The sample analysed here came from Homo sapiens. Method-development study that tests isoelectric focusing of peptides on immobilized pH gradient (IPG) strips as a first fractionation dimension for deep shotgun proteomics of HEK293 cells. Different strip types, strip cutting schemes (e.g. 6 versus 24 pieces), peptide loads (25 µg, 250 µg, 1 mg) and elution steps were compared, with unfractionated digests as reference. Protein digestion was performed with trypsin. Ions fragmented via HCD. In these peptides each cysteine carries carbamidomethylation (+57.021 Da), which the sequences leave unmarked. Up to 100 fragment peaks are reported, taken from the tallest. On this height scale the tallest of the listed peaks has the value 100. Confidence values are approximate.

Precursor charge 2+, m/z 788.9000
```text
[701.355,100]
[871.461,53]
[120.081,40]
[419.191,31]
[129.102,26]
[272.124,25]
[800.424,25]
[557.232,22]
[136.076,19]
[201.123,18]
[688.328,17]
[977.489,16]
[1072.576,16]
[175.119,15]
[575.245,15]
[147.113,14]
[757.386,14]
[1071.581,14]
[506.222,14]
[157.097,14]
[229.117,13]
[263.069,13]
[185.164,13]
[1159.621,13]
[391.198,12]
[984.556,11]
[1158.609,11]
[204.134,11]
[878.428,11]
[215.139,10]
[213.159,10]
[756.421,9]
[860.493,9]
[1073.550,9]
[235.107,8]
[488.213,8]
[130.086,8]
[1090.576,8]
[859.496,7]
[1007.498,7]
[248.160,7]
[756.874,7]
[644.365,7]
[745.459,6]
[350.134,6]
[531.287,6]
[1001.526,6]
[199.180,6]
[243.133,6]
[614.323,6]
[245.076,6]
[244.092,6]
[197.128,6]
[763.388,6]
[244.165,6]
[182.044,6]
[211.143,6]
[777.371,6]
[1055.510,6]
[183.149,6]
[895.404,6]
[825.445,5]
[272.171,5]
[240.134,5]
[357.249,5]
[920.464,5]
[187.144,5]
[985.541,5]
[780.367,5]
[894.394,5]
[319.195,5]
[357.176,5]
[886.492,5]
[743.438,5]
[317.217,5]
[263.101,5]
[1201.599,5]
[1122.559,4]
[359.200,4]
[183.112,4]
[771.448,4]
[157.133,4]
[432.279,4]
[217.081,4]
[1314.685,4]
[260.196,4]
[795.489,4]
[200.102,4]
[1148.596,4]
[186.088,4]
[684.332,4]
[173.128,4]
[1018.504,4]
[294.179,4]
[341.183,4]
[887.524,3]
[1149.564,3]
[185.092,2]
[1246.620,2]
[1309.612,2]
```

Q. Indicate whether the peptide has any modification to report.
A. Yes, it has carbamylation on the N-terminus.

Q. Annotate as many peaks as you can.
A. y1 = 175.119, y2 = 272.171, y3 = 359.200, y7 = 701.355, y8 = 800.424, y9 = 871.461, y11 = 1071.581, y12 = 1158.609, b1 = 157.097, b2 = 272.124, b3 = 419.191, b4 = 506.222, b7 = 777.371, y7-NH3 = 684.332, b4-H2O = 488.213, b5-H2O = 575.245, b6-H2O = 688.328, a1 = 129.102, a3 = 391.198, SI-CO internal = 173.128, SI-H2O internal = 183.112, SP internal = 185.092, VP internal = 197.128, SI internal = 201.123, FS internal = 235.107, DF internal = 263.101, DFS internal = 350.134, imm. F = 120.081, y11 iso1 = 1072.576, y12 iso1 = 1159.621

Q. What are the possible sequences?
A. [+43.0058]-IDFSSIAVPGTSSPR
Match confidence: 0.99
Could also be: none

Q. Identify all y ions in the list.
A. y1, y2, y3, y7, y8, y9, y11 and y12.

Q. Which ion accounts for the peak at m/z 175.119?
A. Ion: y1. m/z: 175.119. Corresponds to the last residue (R), charge 1+.

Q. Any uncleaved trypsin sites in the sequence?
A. It has none.